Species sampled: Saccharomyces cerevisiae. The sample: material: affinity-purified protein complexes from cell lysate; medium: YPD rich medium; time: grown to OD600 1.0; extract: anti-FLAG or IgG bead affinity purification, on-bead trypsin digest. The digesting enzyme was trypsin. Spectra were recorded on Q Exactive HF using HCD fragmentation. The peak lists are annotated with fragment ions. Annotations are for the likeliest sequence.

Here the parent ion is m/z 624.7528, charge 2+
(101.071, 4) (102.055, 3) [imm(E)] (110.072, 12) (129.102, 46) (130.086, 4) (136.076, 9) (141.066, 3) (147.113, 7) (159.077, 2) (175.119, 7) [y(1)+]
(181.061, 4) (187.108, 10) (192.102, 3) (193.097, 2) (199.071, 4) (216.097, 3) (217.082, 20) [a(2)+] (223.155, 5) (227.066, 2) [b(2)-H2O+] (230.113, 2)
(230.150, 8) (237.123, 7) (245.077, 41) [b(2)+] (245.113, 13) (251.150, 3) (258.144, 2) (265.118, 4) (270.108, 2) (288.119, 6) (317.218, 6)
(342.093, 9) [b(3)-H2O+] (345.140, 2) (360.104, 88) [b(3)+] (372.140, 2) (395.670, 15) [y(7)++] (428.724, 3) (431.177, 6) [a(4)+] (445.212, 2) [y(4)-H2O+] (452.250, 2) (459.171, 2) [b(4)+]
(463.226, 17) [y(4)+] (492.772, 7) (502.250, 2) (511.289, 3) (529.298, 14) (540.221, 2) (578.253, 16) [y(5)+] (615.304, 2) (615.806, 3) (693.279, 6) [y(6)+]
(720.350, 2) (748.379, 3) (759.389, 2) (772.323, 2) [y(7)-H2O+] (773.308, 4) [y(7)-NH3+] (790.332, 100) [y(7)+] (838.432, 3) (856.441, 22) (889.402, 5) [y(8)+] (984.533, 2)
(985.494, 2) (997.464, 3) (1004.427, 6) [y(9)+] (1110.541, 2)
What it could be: {"DEDVPDDSSNR": "near certain, 99%"}
Mods: none; Calculated mass: 1247.4902 Da; Precursor error: +0.7 ppm; Source protein: Zuotin (ZUO1, P32527); Protein positions: 237-247; Precursor neutral mass: 1247.491 Da; Cleavage: one end was not made by the enzyme